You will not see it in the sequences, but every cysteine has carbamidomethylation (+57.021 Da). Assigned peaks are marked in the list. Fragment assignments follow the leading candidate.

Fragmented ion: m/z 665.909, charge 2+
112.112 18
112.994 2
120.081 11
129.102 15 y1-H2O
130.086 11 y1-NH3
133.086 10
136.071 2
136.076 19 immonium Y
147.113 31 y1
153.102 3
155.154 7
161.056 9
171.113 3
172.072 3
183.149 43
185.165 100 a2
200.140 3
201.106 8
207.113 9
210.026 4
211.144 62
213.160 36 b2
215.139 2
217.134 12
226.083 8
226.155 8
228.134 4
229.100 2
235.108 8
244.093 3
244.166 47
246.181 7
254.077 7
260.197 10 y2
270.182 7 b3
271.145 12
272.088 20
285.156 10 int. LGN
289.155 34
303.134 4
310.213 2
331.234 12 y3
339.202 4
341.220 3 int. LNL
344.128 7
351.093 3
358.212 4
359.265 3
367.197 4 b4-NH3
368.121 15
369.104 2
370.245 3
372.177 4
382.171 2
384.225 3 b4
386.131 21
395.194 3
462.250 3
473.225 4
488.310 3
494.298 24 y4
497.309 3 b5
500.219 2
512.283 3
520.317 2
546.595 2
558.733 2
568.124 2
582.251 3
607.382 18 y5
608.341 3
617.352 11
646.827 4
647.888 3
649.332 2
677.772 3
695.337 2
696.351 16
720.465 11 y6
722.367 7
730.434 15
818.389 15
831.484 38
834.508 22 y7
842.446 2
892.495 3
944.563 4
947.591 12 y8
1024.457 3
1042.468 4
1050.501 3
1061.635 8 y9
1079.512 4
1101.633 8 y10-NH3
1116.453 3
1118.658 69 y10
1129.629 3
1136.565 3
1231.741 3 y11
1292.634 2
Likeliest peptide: VLGNLNLLYALK, probability 99%
Chemical formula: C63H107N15O16
Backbone bonds with an ion: 11 of 11
Source protein: Sulfolipid biosynthesis protein SqdB (sqdB, P73128)
Organism: Synechocystis sp.
Neutral mass: 1329.803 Da
Order not fixed by the main ion series: none

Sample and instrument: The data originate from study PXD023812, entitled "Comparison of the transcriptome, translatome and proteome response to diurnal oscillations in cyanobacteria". The sample was sourced from Synechocystis sp. PCC 6803 substr. GT-I. The study asks why oscillating transcription under day-night cycles does not translate into oscillating protein levels in cyanobacteria. Synechocystis sp. PCC 6803 was grown in a turbidostat photobioreactor under an artificial sinusoidal day-night light regime and sampled at five diurnal time points in duplicate. The runs are the shotgun proteomics layer of a transcriptome, translatome and proteome comparison. The sample: strain: PCC 6803 substrain GT-I; material: cells; medium: BG-11; setting: turbidostat photobioreactor, artificial day-night light regime, 7% CO2. Protease: trypsin. Data were collected with HCD fragmentation on Q Exactive HF.